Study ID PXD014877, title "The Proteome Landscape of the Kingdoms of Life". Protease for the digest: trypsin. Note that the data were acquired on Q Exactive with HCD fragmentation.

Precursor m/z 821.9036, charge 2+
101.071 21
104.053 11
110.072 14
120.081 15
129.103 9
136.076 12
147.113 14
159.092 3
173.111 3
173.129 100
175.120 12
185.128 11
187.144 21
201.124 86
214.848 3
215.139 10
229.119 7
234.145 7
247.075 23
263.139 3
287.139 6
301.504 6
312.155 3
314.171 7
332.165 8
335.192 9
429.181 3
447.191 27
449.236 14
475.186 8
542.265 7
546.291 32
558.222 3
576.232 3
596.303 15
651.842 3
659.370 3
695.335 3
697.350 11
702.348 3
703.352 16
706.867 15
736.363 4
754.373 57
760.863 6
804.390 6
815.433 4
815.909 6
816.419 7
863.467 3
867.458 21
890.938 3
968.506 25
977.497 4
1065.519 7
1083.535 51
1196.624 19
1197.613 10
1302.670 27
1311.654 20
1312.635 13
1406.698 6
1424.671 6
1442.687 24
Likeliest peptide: TVMDIDTLGTFNTSK, 0.99
PTMs: none; Precursor error: +0.4 ppm; Matched intensity: 69%; Bond coverage: 13 of 14; Protein: Peroxisomal 2,4-dienoyl-CoA reductase [(3E)-enoyl-CoA-producing] (DECR2, F1NG68); Protein positions: 188-202; Organism: Gallus gallus; Observed mass: 1641.793 Da; Stretches of unproven order: T1-V2
Fragment assignments: 147.113: y1 +K, 234.145: y2 +S, 335.192: y3 +T, 449.236: y4 +N, 596.303: y5 +F, 697.350: y6 +T, 754.373: y7 +G, 867.458: y8 +L, 968.506: y9 +T, 1083.535: y10 +D, 542.265: y10++, 1196.624: y11 +I, 1311.654: y12 +D, 1442.687: y13 +M, 201.124: b2 +TV, 332.165: b3 +M, 447.191: b4 +D, 129.103: y1-H2O, 736.363: y7-H2O, 1065.519: y10-H2O, 1424.671: y13-H2O, 429.181: b4-H2O, 173.129: a2, 187.144: internal TL-CO, 215.139: internal TL, 229.119: internal DI, 247.075: internal MD, 475.186: internal MDID, 104.053: immonium M, 120.081: immonium F